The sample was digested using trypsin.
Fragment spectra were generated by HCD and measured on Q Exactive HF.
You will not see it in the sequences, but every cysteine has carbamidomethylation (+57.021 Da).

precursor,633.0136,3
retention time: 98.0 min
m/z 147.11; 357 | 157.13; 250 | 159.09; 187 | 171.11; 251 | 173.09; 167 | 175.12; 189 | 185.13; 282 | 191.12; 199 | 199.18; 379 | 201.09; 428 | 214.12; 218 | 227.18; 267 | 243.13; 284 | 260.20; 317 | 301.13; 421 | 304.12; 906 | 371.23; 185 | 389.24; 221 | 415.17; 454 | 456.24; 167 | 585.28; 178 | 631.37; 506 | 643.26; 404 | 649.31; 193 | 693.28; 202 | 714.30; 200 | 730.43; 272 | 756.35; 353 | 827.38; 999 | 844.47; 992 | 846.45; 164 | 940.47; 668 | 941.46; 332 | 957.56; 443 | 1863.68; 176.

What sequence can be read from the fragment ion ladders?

The neutral mass is 1896.019 Da for the 3+ precursor at m/z 633.0136.

y fragments, read from the C-terminus, starting with one water and one proton (19.018):
y1 147.11: +128.09 = K
y2 260.20: +113.09 = L/I
y3 389.24: +129.04 = E
y5 631.37: +242.13 = possibly E + L/I, or K + N (order not shown)
y6 730.43: +99.06 = V
y7 844.47: +114.04 = N
y8 957.56: +113.09 = L/I
Going from the last y ion to the whole peptide (MH+): 939.47 = a gap, not read here

b ladder as read from the N-terminus, with a proton (1.007) as the base:
b2 301.13: +300.12 = possibly H + Y, or N + W (order not shown)
b3 415.17: +114.04 = N
b5 643.26: +228.09 = possibly M + P, or N + N (order not shown)
b6 756.35: +113.09 = L/I
b7 827.38: +71.03 = A
b8 940.47: +113.09 = L/I

Reading, N- to C-terminus: <300.12>N<228.09>LALLNV<242.13>ELK (unresolved stretches are given as masses). I and L are not distinguished.

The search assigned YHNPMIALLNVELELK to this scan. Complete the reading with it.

300.12 = YH (calculated 300.122)
228.09 = PM (calculated 228.093)
242.13 = EL (calculated 242.127)
Its calculated mass is 1896.018 Da, and the precursor gives 1896.019.

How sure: 99%
Assignments:
147.11: y1
157.13: internal-IA-CO
185.13: internal-IA
199.18: internal-LL-CO
214.12: internal-NV
227.18: internal-LL
243.13: internal-EL
260.20: y2
301.13: b2
371.23: y3-H2O
389.24: y3
415.17: b3
456.24: internal-LNVE
631.37: y5
643.26: b5
730.43: y6
756.35: b6
827.38: b7
844.47: y7
940.47: b8
957.56: y8